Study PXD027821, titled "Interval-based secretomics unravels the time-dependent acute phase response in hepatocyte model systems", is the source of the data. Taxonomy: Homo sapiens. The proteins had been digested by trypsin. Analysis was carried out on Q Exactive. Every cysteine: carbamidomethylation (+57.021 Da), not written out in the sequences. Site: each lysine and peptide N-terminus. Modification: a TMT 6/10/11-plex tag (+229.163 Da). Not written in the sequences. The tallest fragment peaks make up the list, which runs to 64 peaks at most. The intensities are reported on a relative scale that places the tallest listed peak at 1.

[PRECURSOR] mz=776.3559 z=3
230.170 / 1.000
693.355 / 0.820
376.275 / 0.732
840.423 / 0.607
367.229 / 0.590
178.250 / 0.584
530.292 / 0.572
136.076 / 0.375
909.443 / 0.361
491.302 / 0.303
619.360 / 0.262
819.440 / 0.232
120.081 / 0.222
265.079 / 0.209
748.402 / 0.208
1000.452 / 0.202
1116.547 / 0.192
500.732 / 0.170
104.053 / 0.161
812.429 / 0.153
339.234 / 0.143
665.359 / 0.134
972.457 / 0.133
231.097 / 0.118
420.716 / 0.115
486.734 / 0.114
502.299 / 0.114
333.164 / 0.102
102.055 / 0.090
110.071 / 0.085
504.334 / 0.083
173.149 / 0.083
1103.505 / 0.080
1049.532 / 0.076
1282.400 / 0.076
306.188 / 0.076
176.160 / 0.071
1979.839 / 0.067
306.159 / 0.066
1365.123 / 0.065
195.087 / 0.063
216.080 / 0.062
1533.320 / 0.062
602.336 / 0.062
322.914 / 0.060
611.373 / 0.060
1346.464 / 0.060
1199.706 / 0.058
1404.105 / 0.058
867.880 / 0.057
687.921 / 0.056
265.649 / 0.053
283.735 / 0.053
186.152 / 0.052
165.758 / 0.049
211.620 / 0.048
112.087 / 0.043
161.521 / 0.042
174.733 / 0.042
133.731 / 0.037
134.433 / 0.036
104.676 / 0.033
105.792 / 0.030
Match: HYYFCMM(+15.99)TEAEQDK, probability 60%; or HYYFCM(+15.99)MTEAEQDK, probability 35%
Taxon: Homo sapiens
Assignments (best match): immonium E = 102.06, immonium M = 104.05, immonium H = 110.07, immonium F = 120.08, immonium Y = 136.08, intact tag = 230.17, int(TE) = 231.10, b2++ = 265.65, a1 = 339.23, b1 = 367.23, y1 = 376.28, b4++ = 420.72, y2 = 491.30, b5++ = 500.73, a2 = 502.30, b2 = 530.29, y3-NH3 = 602.34, y3 = 619.36, a3 = 665.36, b3 = 693.36, y4 = 748.40, a4 = 812.43, y5 = 819.44, b4 = 840.42, a5 = 972.46, b5 = 1000.45, y7 = 1049.53